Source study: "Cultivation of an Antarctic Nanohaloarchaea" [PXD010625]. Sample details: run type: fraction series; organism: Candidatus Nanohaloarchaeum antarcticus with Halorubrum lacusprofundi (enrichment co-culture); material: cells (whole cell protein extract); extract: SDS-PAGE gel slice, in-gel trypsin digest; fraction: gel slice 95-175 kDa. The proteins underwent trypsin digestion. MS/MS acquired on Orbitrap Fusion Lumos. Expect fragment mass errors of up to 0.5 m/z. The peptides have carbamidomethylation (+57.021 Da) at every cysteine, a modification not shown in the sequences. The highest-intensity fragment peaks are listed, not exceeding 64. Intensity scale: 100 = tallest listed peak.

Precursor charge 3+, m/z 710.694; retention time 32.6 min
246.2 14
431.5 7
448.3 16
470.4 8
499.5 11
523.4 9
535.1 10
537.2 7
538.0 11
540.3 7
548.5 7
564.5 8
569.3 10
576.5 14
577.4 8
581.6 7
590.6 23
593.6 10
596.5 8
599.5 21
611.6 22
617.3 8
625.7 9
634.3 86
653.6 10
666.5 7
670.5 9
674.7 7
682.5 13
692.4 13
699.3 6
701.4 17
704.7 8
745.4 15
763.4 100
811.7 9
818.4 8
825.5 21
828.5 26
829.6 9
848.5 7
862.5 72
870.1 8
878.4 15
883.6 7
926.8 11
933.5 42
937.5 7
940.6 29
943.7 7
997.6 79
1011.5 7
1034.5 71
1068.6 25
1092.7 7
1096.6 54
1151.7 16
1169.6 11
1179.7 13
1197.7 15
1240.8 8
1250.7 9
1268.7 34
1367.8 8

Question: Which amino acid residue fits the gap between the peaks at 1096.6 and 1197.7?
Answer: Gap: 101.1 | Match: threonine (T) | Residue mass: 101.0

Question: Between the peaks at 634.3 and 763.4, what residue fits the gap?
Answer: A difference of 129.1 is observed; it matches glutamate (E), residue mass 129.0.

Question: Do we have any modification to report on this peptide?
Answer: No reportable modification.

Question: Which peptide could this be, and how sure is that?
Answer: IRDLLVDDGVTAVEGESDAR 99%

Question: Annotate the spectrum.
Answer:
* 246.2 = y(2)
* 448.3 = y(4)
* 470.4 = a(4)
* 499.5 = b(9)++
* 577.4 = y(5)
* 590.6 = b(11)-H2O++
* 599.5 = b(11)++
* 611.6 = b(5)
* 617.3 = y(6)-NH3
* 634.3 = y(6)
* 653.6 = y(13)++
* 682.5 = a(6)
* 745.4 = y(7)-H2O
* 763.4 = y(7)
* 825.5 = b(7)
* 862.5 = y(8)
* 933.5 = y(9)
* 940.6 = b(8)
* 997.6 = b(9)
* 1034.5 = y(10)
* 1096.6 = b(10)
* 1179.7 = b(11)-H2O
* 1197.7 = b(11)
* 1250.7 = b(12)-H2O
* 1268.7 = b(12)
* 1367.8 = b(13)

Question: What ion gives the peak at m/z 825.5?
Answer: m/z 825.5: b(7), the first 7 residues (IRDLLVD), charge 1+.

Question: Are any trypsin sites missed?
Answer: 1, after R2.